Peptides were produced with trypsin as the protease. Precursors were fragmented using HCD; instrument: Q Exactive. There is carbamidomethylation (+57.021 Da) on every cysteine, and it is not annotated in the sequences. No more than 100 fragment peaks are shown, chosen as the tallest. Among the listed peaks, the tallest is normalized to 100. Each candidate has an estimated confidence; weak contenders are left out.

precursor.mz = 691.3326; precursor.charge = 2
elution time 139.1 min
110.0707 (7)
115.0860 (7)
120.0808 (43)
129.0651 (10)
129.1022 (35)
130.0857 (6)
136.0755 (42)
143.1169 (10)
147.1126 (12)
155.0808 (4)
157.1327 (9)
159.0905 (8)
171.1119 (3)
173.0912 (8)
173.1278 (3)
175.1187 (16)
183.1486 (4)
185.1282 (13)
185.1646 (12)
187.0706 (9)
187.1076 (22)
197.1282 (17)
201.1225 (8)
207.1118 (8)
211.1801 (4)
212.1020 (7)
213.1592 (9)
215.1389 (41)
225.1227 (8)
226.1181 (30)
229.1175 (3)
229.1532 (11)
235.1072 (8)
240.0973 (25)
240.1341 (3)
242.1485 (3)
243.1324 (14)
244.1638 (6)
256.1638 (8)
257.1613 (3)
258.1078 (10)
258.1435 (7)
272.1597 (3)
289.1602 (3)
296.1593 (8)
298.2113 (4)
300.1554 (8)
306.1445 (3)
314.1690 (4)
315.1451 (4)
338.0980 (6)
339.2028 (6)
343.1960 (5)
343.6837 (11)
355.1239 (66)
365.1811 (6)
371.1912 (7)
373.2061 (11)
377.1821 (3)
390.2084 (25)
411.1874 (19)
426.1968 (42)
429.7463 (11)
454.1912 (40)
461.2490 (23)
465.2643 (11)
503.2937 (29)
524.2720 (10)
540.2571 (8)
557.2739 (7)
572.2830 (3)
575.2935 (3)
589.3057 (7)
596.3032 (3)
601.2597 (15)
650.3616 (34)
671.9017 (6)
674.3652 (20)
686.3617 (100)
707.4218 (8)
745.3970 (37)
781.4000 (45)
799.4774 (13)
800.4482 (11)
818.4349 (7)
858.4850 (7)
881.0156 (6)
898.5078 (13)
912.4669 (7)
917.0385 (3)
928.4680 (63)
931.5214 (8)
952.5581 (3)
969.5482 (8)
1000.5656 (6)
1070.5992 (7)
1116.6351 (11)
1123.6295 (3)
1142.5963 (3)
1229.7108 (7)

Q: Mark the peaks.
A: 355.1239 is b3; 928.4680 is y7; 781.4000 is y6; 120.0808 is Imm-F; 426.1968 is a4; 454.1912 is b4; 650.3616 is y5; 503.2937 is y4; 240.0973 is b2; 390.2084 is y3; 175.1187 is y1; 601.2597 is b5; 212.1020 is a2; 338.0980 is b3-NH3; 289.1602 is y2

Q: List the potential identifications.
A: (pyro)-QQDVFMFLTNR (prob. 99%)

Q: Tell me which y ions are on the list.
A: y1, y2, y3, y4, y5, y6 and y7.